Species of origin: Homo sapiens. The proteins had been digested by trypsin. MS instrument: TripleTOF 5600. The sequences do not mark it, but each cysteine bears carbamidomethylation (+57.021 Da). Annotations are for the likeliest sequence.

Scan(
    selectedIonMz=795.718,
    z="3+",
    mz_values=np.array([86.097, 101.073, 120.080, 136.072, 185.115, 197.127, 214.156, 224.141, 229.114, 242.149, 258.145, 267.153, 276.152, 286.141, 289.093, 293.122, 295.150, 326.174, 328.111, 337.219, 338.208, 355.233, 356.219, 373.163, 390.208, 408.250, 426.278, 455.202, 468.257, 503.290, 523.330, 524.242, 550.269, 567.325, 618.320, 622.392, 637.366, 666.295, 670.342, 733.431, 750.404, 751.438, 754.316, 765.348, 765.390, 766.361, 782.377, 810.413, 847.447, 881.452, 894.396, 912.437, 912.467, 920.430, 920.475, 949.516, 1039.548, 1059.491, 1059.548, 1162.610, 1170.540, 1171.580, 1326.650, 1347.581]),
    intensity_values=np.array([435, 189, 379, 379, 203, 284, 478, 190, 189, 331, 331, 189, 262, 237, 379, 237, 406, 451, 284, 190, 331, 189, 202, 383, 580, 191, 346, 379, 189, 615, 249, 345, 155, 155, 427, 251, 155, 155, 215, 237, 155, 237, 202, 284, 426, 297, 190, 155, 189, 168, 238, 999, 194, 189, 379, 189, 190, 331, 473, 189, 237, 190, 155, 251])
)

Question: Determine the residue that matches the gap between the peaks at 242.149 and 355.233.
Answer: With a residue mass of 113.084, leucine or isoleucine (L/I) matches the gap of 113.084.

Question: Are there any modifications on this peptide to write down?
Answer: No reportable modification.

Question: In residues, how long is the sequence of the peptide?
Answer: The peptide has 20 residues.

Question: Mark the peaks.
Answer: y2+ +EK (276.152), y4+ +LN (503.290), y5+ +D (618.320), y6+ +F (765.390), y7+ +F (912.437), y10+ +CQF (1347.581), b2+ +QI (242.149), b3+ +L (355.233), b4+ +A (426.278), b5+ +P (523.330), b6+ +V (622.392), b7+ +E (751.438), b12+ (1326.650), y2-H2O+ (258.145), y9-NH3+ (1170.540), b2-H2O+ (224.141), b3-H2O+ (337.219), b3-NH3+ (338.208), b7-H2O+ (733.431), b9-H2O+ (949.516), a1+ (101.073), a2+ (214.156), int PVE (326.174), immonium L/I (86.097), immonium F (120.080)

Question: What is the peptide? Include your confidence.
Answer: QILAPVEESACQFFFDLNEK
Certainty: 0.99

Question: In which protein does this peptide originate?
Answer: CWF19-like protein 1 (CWF19L1, Q69YN2), residues 278 to 297.

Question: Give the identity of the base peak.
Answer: m/z 912.437 is assigned as y7+, that is, the last 7 residues (FFDLNEK), charge 1+.

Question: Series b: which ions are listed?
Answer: b2, b3, b4, b5, b6, b7 and b12.